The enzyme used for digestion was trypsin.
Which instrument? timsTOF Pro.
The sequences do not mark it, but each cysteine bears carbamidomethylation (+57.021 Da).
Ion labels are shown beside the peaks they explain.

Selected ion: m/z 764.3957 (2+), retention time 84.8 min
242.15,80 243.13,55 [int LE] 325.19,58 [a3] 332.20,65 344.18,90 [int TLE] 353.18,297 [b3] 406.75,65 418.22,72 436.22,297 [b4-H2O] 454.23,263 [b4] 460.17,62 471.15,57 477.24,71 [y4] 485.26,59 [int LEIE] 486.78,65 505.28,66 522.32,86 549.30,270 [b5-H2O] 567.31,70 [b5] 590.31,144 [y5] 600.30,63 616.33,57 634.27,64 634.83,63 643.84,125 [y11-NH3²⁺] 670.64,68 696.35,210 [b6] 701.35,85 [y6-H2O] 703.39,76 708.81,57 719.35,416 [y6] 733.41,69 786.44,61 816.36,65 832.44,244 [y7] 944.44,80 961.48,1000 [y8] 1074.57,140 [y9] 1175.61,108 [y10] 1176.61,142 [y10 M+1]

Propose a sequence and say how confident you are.
(pyro)-QLQTLEIELDSQK
Estimated confidence: probable
Could also be: (pyro)-QIQTLEIELDSQK - outside chance
These differ only by I and L, which have the same mass.